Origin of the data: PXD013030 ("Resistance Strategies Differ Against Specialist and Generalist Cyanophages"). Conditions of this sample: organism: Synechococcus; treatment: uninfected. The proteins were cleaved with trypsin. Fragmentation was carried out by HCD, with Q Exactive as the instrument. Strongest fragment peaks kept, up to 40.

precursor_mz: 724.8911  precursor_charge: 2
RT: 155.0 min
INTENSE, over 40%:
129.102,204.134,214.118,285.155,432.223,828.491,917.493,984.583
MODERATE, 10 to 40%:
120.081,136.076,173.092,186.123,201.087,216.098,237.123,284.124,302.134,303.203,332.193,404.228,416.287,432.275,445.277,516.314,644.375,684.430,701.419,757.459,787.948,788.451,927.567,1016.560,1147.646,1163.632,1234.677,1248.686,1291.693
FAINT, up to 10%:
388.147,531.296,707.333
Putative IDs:
1. AETYGVALQALQGK, 99%
Chemical formula: C64H105N17O21
Theoretical neutral mass: 1447.7671 Da
Precursor mass error: +0.4 ppm
Labelled peaks: y1-18 129.102; y8 828.491; y10 984.583; y2 204.134; b2 201.087; b3-18 284.124; y7 757.459; b3 302.134; y6 644.375; a2 173.092; y2-18 186.123; y5 516.314; y3 332.193; y9 927.567; Y immonium 136.076; y11 1147.646; y12 1248.686; y4 445.277